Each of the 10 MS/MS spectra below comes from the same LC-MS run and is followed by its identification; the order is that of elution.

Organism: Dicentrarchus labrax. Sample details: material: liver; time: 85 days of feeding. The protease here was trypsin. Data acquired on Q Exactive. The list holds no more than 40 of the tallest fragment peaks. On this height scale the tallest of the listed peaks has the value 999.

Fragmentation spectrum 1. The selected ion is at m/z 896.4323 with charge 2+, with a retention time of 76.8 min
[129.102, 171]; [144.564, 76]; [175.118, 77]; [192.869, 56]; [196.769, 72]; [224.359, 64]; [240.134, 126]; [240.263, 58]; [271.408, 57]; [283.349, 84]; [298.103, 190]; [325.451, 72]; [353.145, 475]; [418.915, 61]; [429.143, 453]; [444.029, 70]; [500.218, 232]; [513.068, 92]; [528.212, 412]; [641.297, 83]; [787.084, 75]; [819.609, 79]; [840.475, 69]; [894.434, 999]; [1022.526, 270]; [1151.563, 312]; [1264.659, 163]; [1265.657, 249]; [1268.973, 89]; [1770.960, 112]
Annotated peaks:
894.434 y8
429.143 b4
528.212 b5
1151.563 y10
1022.526 y9
1265.657 y11 13C
500.218 a5
298.103 b3
1264.659 y11
641.297 b6
175.118 y1
Likeliest peptide: (-17.03)-QGEMVLEKPYSEATAR
How sure: strong, 90%
Chemical formula: C77H122N20O27S

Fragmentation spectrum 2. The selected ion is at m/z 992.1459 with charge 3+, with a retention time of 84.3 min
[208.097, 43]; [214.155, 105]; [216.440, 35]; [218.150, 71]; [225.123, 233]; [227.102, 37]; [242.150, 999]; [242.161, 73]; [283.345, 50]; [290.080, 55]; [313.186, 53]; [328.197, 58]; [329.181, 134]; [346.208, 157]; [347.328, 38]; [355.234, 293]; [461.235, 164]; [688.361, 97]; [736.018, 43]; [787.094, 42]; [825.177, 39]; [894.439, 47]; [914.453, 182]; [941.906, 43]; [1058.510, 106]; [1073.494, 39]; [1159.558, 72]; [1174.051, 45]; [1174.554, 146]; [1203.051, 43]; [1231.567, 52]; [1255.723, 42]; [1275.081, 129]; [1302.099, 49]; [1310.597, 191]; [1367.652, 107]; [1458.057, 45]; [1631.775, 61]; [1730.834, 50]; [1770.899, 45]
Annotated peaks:
242.150 b2
355.234 b3
225.123 b2-NH3
1310.597 y25++
914.453 y8
461.235 y4
346.208 y3
329.181 y3-NH3
1275.081 y24++
1058.510 y10
214.155 a2
688.361 y6
1159.558 y11
218.150 y2
328.197 y3-H2O
313.186 int(QIA)
1231.567 y23++
1302.099 y25-NH3++
1174.051 y22++
227.102 int(PE)
Likeliest peptide: IQIASDSGGMLDRPC(+57.02)TLTGSPENIDQAK
How sure: strong, 90%
Chemical formula: C122H204N36O46S2

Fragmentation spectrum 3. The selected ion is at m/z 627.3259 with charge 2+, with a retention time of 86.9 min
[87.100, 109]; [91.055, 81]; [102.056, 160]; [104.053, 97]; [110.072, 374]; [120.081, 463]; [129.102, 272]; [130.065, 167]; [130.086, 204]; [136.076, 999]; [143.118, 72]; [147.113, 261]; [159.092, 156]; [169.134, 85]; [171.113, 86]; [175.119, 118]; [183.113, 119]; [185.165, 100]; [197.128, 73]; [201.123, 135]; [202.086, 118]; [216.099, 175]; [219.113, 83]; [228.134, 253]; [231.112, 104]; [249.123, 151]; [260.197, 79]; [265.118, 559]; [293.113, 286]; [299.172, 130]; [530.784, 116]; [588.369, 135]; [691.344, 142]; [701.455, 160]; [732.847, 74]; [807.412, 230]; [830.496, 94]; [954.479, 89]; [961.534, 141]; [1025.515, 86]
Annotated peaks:
136.076 immonium Y
265.118 a2
293.113 b2
129.102 y1-H2O
147.113 y1
228.134 int(QV)
130.086 y1-NH3
701.455 y6
102.056 immonium E
961.534 y8
588.369 y5
104.053 immonium M
830.496 y7
260.197 y2
Likeliest peptide: YEMEITQVIK
How sure: very strong, 99%
Chemical formula: C56H92N12O18S

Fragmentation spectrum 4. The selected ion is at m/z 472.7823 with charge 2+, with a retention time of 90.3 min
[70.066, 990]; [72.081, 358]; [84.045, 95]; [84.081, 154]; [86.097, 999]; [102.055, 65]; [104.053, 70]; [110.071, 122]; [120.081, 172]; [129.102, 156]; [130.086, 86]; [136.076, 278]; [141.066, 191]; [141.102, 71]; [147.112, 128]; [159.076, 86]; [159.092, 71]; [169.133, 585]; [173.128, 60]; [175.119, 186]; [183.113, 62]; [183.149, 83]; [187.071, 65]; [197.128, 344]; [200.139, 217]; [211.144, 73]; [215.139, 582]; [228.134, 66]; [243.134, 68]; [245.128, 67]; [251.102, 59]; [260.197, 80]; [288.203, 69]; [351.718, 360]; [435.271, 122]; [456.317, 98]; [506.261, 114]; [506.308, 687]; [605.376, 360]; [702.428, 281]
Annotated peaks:
86.097 immonium L/I
70.066 immonium P
506.308 y4
169.133 int(PV-CO)
215.139 a2
605.376 y5
351.718 y6++
72.081 immonium V
197.128 int(PV)
702.428 y6
175.119 y1
120.081 immonium F
435.271 y3
84.045 immonium E-H2O
183.149 int(LP-CO)
211.144 int(LP)
288.203 y2
243.134 b2
102.055 a1
Likeliest peptide: ELPVAFIR
How sure: very strong, 99%
Chemical formula: C45H73N11O11

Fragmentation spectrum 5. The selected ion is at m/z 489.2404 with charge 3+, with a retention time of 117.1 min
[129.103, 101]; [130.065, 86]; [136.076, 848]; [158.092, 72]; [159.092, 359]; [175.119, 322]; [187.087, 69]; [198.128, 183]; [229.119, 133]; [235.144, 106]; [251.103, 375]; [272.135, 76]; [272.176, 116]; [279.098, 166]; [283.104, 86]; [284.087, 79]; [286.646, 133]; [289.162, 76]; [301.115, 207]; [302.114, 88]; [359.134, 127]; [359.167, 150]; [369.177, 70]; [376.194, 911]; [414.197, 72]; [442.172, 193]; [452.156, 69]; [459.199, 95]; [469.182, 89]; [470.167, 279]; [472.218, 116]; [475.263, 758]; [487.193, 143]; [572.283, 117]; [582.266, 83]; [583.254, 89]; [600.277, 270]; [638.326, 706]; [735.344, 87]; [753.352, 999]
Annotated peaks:
753.352 y6
376.194 y3
136.076 immonium Y
475.263 y4
638.326 y5
251.103 int(DY-CO)
159.092 immonium W
175.119 y1
470.167 b4-NH3
600.277 b5
301.115 b3
279.098 int(DY)
359.167 y3-NH3
487.193 b4
229.119 int(ID)
359.134 int(GDW)
572.283 a5
472.218 int(GDWL)
459.199 a4
583.254 b5-NH3
469.182 b4-H2O
302.114 int(DW)
735.344 y6-H2O
283.104 b3-H2O
582.266 b5-H2O
284.087 b3-NH3
289.162 y2
272.135 y2-NH3
158.092 a2
Likeliest peptide: QGDWLIDYVSNR
How sure: very strong, 99%
Chemical formula: C65H96N18O21

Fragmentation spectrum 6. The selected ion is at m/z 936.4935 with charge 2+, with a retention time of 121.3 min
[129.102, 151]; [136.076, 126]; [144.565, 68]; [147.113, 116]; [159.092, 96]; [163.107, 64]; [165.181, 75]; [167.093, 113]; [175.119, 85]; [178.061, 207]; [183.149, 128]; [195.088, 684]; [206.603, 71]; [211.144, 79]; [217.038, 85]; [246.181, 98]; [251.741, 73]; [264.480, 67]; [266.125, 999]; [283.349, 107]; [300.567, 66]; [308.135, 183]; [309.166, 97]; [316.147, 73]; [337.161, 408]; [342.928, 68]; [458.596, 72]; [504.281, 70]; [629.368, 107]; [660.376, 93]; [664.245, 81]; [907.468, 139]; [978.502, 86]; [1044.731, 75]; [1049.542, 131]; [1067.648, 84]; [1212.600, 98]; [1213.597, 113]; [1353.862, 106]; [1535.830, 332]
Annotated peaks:
266.125 b3
195.088 b2
337.161 b4
1535.830 y14
129.102 y1-H2O
907.468 y8
1049.542 y10
183.149 int(PI-CO)
136.076 immonium Y
147.113 y1
1213.597 y11 13C
167.093 a2
629.368 int(PILYAA)
246.181 y2
1212.600 y11
309.166 a4
159.092 immonium W
978.502 y9
211.144 int(PI)
504.281 y5-NH3
Likeliest peptide: GHAAPILYAAWAEAGFVK
How sure: very strong, 99%
Chemical formula: C90H130N22O22

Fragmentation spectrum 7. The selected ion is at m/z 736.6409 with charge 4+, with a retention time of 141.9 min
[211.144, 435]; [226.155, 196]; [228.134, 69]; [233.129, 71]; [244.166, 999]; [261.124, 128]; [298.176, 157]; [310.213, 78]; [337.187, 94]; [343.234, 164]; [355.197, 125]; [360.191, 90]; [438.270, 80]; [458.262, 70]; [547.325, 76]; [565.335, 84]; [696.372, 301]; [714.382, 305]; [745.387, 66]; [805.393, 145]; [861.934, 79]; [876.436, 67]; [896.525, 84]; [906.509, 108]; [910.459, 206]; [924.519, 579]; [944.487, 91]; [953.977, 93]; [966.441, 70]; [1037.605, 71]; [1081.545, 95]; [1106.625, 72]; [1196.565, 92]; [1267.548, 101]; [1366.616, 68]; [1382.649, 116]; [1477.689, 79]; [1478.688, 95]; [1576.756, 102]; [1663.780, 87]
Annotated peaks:
244.166 y2
924.519 b9
211.144 int(PL)
714.382 b7
696.372 b7-H2O
910.459 y15++
226.155 y2-H2O
343.234 y3
298.176 int(ISP)
805.393 y13++
261.124 b2
355.197 int(PVGT)
1382.649 y11
906.509 b9-H2O
1081.545 y9
953.977 y16++
1196.565 y10
944.487 y8
360.191 b3
896.525 a9
565.335 int(PVGTPL)
438.270 int(PLVQ)
861.934 y14++
310.213 int(PLV)
1106.625 b11-H2O
233.129 a2
1037.605 b10
458.262 y4
228.134 int(VQ)
745.387 y6
Likeliest peptide: YPVPVGTPLISPLVQWDHAQTWDVPK
How sure: very strong, 99%
Chemical formula: C140H207N33O37

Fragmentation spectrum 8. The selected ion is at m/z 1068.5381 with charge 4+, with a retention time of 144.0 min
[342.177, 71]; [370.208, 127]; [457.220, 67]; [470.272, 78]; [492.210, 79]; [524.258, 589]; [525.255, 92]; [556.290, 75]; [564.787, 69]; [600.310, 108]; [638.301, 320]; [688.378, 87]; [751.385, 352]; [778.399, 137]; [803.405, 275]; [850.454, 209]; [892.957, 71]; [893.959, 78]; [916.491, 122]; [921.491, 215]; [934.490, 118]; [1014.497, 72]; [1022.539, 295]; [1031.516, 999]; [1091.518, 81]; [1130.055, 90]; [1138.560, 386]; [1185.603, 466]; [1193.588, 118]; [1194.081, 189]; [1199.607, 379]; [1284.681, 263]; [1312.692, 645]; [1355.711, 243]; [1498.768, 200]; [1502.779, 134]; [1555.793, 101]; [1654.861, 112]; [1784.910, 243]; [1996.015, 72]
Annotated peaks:
1031.516 b9
1312.692 b12
524.258 y4
1185.603 y10
1138.560 y21++
1199.607 b11
751.385 y6
638.301 y5
1022.539 y9
803.405 b7
1284.681 y11
1784.910 y16
1355.711 y12
921.491 y8
850.454 y7
1498.768 b13
1194.081 y22-NH3++
778.399 b14++
1502.779 y13
370.208 int(GVNV)
916.491 b8
1193.588 y22-H2O++
934.490 b17++
1654.861 b15
600.310 b11++
1555.793 b14
1130.055 y21-NH3++
688.378 b6
492.210 int(PYSGS)
470.272 b4
1014.497 b9-NH3
1996.015 b18
892.957 y16++
342.177 int(NVQ)
564.787 b10++
457.220 int(WGVN)
Likeliest peptide: RALEAFDLDPALWGVNVQPYSGSPANFAVYTAVLNPHDR
How sure: very strong, 99%
Chemical formula: C195H288N52O57

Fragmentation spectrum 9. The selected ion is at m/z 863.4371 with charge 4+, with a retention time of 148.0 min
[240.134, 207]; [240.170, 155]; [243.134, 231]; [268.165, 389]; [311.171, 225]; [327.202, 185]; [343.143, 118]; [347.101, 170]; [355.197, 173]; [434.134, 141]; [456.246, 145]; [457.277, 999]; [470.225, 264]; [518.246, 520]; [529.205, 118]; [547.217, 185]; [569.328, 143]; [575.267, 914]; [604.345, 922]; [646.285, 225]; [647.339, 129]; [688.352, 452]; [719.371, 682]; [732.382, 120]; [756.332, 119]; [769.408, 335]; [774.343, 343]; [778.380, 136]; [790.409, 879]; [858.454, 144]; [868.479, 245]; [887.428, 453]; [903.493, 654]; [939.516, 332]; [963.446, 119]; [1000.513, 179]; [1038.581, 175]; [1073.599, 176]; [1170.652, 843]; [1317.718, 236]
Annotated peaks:
457.277 y4
604.345 y5
790.409 y7
1170.652 y11
719.371 y6
903.493 y8
887.428 b8
268.165 int(PGI)
774.343 b7
1317.718 y12
243.134 int(LE)
646.285 b6
311.171 int(PNV)
547.217 b5
1000.513 b9
1073.599 y10
347.101 int(C(+57.02)AD)
456.246 int(DVQL)
434.134 int(SC(+57.02)AD)
756.332 b7-H2O
529.205 b5-H2O
343.143 b3-H2O
Likeliest peptide: LSC(+57.02)ADVQLLEC(+57.02)TLMLEEKFPGILADFPNVK
How sure: strong, 90%
Chemical formula: C154H248N36O47S3

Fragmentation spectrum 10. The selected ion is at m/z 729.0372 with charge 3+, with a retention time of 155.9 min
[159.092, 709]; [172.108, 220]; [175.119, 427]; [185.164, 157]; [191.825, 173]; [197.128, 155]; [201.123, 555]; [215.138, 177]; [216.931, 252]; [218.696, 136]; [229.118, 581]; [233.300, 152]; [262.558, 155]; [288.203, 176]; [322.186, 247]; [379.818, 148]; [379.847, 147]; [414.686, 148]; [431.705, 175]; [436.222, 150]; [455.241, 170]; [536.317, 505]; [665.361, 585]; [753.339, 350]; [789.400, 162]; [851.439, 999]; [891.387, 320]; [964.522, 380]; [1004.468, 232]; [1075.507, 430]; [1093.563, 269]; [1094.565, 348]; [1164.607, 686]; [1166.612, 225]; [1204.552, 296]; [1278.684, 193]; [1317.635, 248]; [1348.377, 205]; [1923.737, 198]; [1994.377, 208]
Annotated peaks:
851.439 y6
159.092 immonium W
1164.607 y9
665.361 y5
229.118 int(DL)
201.123 int(DL-CO)
536.317 y4
1075.507 b10-NH3
175.119 y1
964.522 y7
753.339 b7-H2O
1094.565 y8 13C
891.387 b8-NH3
1204.552 b11-NH3
1093.563 y8
1317.635 b12-NH3
322.186 y2
1004.468 b9-NH3
172.108 a2
215.138 int(TL)
197.128 int(TL-H2O)
Likeliest peptide: QADDLIDHLAEIWETLFR
How sure: strong, 90%
Chemical formula: C99H149N25O31